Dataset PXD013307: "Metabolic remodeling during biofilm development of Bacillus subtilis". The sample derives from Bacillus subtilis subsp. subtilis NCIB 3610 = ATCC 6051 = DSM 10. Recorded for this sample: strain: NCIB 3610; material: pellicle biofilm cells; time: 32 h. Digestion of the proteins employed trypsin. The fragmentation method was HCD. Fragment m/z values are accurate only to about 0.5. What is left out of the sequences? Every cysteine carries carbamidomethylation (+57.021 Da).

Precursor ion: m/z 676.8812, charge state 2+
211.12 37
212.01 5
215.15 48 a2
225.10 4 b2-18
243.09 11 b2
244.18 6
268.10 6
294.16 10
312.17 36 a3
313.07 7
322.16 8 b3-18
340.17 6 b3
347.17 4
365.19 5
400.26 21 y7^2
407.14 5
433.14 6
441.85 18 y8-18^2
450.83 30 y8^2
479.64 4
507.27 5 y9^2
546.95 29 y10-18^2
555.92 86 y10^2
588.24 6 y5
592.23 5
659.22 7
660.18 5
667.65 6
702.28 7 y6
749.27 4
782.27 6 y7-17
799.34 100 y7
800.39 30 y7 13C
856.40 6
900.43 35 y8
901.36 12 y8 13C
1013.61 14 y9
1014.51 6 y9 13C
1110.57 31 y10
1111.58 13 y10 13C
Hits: {"ELPLTPNGKLDR": 0.99}
Molecular formula: C59H101N17O19
Monoisotopic mass: 1351.7460 Da
Error: +1.4 ppm
Explained intensity: 82%
Bond coverage: 6 of 11
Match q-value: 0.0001
Organism: Bacillus subtilis
Observed mass: 1351.748 Da